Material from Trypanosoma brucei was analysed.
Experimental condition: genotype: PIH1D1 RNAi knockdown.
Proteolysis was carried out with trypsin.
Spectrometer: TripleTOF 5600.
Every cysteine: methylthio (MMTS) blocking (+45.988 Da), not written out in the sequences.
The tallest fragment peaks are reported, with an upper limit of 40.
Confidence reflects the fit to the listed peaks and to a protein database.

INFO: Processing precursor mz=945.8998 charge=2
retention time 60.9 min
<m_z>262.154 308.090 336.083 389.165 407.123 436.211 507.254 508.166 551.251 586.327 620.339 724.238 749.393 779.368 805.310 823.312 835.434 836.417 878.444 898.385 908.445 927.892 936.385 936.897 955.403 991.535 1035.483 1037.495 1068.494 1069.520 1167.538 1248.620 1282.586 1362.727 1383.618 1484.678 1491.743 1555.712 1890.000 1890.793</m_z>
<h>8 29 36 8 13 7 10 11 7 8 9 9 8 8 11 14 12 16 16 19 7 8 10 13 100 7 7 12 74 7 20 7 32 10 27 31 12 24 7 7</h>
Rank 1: CWATTDVIGCEIASAMK
Confidence: almost certain, 99%
Chemical formula: C78H127N19O25S5; Precursor mass error: -0.2 ppm; Explained intensity: 76%; Bond coverage: 12 of 16; Residues the ladder does not order: C1-W2, S14-K17
Ion assignments:
m/z 308.090: a2
m/z 336.083: b2
m/z 389.165: internal ATTD
m/z 407.123: b3
m/z 436.211: y4
m/z 507.254: y5
m/z 508.166: b4
m/z 620.339: y6
m/z 724.238: b6
m/z 749.393: y7
m/z 805.310: b7-H2O
m/z 823.312: b7
m/z 898.385: y8
m/z 936.385: b8
m/z 936.897: p-H2O++
m/z 955.403: y9
m/z 1068.494: y10
m/z 1167.538: y11
m/z 1282.586: y12
m/z 1383.618: y13
m/z 1484.678: y14
m/z 1555.712: y15
m/z 1890.793: p